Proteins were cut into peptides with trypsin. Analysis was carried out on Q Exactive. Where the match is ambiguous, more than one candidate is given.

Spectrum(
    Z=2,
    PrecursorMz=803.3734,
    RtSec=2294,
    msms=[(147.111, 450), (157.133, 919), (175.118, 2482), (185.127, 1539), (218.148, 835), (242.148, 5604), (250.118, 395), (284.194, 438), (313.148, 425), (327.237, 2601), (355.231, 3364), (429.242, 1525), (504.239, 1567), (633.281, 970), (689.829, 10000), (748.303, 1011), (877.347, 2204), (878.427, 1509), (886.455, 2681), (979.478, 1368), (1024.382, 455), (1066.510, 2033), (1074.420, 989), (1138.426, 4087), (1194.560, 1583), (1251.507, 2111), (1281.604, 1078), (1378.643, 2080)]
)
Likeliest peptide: ALGLLNM(ox)EDEGGGDAK
How sure: firm, 99%
Chemical formula: C65H108N18O27S
Precursor error: -1.8 ppm
Matched intensity: 52%
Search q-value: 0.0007
Stretches of unproven order: A1-L2, G11-D14
Peak annotations:
- 147.111: y1
- 157.133: a2
- 185.127: b2
- 218.148: y2
- 242.148: b3
- 284.194: internal LGL
- 327.237: a4
- 355.231: b4
- 504.239: y6
- 633.281: y7
- 748.303: y8
- 877.347: y9
- 1024.382: y10
- 1074.420: y11-CH4SO
- 1138.426: y11
- 1251.507: y12